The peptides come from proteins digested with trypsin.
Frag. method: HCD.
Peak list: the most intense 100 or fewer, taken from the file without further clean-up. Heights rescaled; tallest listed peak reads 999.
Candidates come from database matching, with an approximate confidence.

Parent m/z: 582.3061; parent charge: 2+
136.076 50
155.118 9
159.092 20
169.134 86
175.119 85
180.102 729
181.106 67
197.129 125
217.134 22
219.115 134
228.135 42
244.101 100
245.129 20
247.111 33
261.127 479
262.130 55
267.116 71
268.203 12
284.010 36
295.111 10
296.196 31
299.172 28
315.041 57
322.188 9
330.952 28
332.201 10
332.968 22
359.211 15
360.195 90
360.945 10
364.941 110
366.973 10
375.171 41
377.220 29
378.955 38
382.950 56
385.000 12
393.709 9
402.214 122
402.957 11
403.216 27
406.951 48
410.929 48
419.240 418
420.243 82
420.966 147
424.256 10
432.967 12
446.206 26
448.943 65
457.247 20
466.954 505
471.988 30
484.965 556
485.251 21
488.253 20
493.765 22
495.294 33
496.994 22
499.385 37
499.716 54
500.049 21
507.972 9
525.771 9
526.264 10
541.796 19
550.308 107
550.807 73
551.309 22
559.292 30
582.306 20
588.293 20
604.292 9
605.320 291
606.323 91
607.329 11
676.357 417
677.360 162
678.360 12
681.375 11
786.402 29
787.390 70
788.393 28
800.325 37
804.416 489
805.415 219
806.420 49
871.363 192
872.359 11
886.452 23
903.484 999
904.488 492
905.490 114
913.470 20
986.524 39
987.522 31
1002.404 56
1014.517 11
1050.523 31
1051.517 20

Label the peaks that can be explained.
175.119 -> y1 +R, 322.188 -> y2 +F, 419.240 -> y3 +P, 605.320 -> y4 +W, 676.357 -> y5 +A, 804.416 -> y6 +Q, 903.484 -> y7 +V, 1050.523 -> y8 +M(ox), 261.127 -> b2 +LM(ox), 360.195 -> b3 +V, 488.253 -> b4 +Q, 559.292 -> b5 +A, 402.214 -> y3-NH3, 588.293 -> y4-NH3, 787.390 -> y6-NH3, 886.452 -> y7-NH3, 986.524 -> y8-CH4SO, 197.129 -> b2-CH4SO, 296.196 -> b3-CH4SO, 424.256 -> b4-CH4SO, 495.294 -> b5-CH4SO, 681.375 -> b6-CH4SO, 332.201 -> a3, 550.308 -> p-CH4SO++, 582.306 -> p++, 217.134 -> internal-PF-CO, 219.115 -> internal-M(ox)V-CO, 228.135 -> internal-VQ, 245.129 -> internal-PF, 247.111 -> internal-M(ox)V, 299.172 -> internal-VQA, 375.171 -> internal-M(ox)VQ, 446.206 -> internal-M(ox)VQA, 485.251 -> internal-VQAW, 159.092 -> immonium W, 262.130 -> b2 13C, 403.216 -> y3-NH3 13C, 420.243 -> y3 13C, 550.807 -> p-CH4SO++ 13C, 551.309 -> p-CH4SO++ 13C2, 606.323 -> y4 13C, 607.329 -> y4 13C2, 677.360 -> y5 13C, 678.360 -> y5 13C2, 788.393 -> y6-NH3 13C, 805.415 -> y6 13C, 806.420 -> y6 13C2, 904.488 -> y7 13C, 905.490 -> y7 13C2, 987.522 -> y8-CH4SO 13C, 1051.517 -> y8 13C

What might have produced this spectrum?
LM(ox)VQAWPFR (0.99)

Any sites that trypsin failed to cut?
None were missed.

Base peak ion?
For m/z 903.484, the assignment is y7: the last 7 residues (VQAWPFR), charge 1+.